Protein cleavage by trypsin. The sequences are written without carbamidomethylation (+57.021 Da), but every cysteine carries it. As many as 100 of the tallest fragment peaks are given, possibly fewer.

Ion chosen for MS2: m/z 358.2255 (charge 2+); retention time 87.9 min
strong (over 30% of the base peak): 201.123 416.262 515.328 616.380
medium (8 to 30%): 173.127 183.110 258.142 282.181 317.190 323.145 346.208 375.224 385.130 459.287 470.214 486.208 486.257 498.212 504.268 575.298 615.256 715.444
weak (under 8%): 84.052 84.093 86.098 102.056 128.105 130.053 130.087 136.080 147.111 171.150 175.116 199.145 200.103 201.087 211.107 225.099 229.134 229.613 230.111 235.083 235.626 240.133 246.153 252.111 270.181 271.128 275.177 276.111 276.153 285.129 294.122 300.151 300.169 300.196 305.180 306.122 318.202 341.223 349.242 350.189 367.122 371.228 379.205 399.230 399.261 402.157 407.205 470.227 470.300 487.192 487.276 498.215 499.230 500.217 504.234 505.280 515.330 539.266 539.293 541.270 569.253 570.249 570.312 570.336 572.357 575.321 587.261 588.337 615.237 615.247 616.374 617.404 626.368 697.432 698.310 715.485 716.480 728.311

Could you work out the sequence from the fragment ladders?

Converting the precursor at m/z 358.2255 (2+) to neutral mass gives 714.436 Da.

y fragments, read from the C-terminus, starting with one water and one proton (19.018):
y1 175.116: +156.098 = R
y2 246.153: +71.037 = A
y3 317.190: +71.037 = A
y4 416.262: +99.072 = V
y5 515.330: +99.068 = V
y6 616.380: +101.050 = T
Whole peptide (MH+) minus the last y ion: 99.06 = V

b ions, from the N-terminus, starting at a proton (1.007):
b2 201.123: +200.116 = perhaps L/I + S, or T + V (order unknown)
b3 300.196: +99.073 = V
b4 399.261: +99.065 = V
b5 470.300: +71.039 = A
Remaining mass between the last b ion and MH+ - H2O: 227.13 = perhaps A + R, or L/I + N, or Q + V (order unknown)

The spectrum is assigned to VTVVAAR, calculated mass 714.439 Da.

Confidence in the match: confident, 99%
Labelled peaks:
a2+ 173.127
y1+ 175.116
b2-H2O+ 183.110
b2+ 201.123
y2-NH3+ 229.134
y2+ 246.153
int(VVA) 270.181
b3-H2O+ 282.181
y3-NH3+ 300.169
b3+ 300.196
y3+ 317.190
int(TVVA) 371.228
y4-NH3+ 399.230
b4+ 399.261
y4+ 416.262
b5+ 470.300
y5+ 515.330
y6+ 616.380
precursor+ 715.444